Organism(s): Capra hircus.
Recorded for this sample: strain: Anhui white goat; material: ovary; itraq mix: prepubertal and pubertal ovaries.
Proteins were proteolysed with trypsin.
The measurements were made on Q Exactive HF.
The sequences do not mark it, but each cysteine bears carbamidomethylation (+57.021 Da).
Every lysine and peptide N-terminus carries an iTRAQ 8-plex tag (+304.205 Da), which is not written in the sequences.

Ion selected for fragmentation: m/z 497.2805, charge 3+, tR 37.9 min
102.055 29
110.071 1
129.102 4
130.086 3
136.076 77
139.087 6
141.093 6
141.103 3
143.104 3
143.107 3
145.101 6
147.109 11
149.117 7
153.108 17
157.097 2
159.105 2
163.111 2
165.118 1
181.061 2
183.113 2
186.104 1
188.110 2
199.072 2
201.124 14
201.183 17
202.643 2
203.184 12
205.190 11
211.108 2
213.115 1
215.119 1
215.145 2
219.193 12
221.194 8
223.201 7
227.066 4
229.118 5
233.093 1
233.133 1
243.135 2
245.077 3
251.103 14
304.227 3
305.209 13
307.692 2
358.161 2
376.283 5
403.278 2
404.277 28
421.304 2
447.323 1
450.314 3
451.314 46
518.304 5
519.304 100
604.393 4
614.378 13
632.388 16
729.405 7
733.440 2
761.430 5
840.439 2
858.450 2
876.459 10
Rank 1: VDLEDYK, confident
Formula: C53[13C]14H108N14[15N]2O21 | Monoisotopic mass: 1488.8285 Da | Precursor error: -5.9 ppm | Explained intensity: 67% | Cleavages seen: 6 of 6 | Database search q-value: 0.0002 | Order not shown by the fragments: none
Assigned peaks:
102.055 29 imm E
110.071 1 ?
129.102 4 ?
130.086 3 ?
136.076 77 imm Y
139.087 6 ?
141.093 6 ?
141.103 3 ?
143.104 3 ?
143.107 3 ?
145.101 6 ?
147.109 11 ?
149.117 7 ?
153.108 17 ?
157.097 2 ?
159.105 2 ?
163.111 2 ?
165.118 1 ?
181.061 2 ?
183.113 2 ?
186.104 1 ?
188.110 2 ?
199.072 2 ?
201.124 14 internal DL-CO
201.183 17 ?
202.643 2 ?
203.184 12 ?
205.190 11 ?
211.108 2 ?
213.115 1 ?
215.119 1 ?
215.145 2 ?
219.193 12 ?
221.194 8 ?
223.201 7 ?
227.066 4 internal ED-H2O
229.118 5 internal DL
233.093 1 ?
233.133 1 ?
243.135 2 internal LE
245.077 3 internal ED
251.103 14 ?
304.227 3 ?
305.209 13 intact tag
307.692 2 y2^2
358.161 2 internal DLE
376.283 5 a1
403.278 2 ?
404.277 28 b1
421.304 2 ?
447.323 1 ?
450.314 3 ?
451.314 46 y1
518.304 5 ?
519.304 100 b2
604.393 4 a3
614.378 13 y2
632.388 16 b3
729.405 7 y3
733.440 2 a4
761.430 5 b4
840.439 2 y4-H2O
858.450 2 y4
876.459 10 b5